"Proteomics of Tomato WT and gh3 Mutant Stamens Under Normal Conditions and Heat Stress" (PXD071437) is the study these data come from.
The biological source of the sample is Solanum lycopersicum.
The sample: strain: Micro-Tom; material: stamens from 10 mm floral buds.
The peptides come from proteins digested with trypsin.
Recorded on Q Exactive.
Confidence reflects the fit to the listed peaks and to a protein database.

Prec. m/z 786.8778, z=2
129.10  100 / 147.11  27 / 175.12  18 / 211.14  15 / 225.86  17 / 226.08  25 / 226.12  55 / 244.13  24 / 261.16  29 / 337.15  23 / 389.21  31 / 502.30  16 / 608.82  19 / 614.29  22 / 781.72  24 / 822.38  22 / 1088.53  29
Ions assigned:
147.11	y1
261.16	y2
389.21	y4
502.30	y5
1088.53	y10
608.82	y11++
614.29	b5
129.10	y1-H2O
244.13	y2-NH3
Sequence: [+42.0106]-AENKEEDVNLGANK (firm, 99%)
Mods: acetylation on the N-terminus
Chemical formula: C64H105N19O27
Mass error: -1.1 ppm
Intensity explained: 60%
Cleavages seen: 7 of 13
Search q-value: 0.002